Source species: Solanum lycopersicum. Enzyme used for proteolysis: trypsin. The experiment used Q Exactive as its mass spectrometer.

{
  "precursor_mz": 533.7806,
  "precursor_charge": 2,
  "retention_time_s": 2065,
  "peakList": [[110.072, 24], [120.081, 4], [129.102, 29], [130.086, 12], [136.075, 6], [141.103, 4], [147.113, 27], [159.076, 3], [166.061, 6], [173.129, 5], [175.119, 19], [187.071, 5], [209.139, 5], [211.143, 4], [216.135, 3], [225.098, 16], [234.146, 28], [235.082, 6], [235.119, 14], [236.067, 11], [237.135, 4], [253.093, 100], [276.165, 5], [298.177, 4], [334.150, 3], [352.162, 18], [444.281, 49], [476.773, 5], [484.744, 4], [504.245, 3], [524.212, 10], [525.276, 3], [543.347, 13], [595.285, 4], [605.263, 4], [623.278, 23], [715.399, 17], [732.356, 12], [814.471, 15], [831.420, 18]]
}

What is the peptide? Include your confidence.
DHVGDVPLSK
Confidence in the match: very strong, 99%

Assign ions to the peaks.
110.072 imm(H); 129.102 y1-H2O; 130.086 y1-NH3; 147.113 y1; 209.139 int HV-CO; 211.143 int PL; 216.135 y2-H2O; 225.098 a2; 234.146 y2; 235.082 b2-H2O; 237.135 int HV; 253.093 b2; 298.177 int PLS; 334.150 b3-H2O; 352.162 b3; 444.281 y4; 524.212 b5; 543.347 y5; 595.285 a6; 605.263 b6-H2O; 623.278 b6; 715.399 y7; 814.471 y8

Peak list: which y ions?
y1, y2, y4, y5, y7 and y8.

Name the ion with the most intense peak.
The peak at m/z 253.093 comes from b2, that is, the first 2 residues (DH), charge 1+.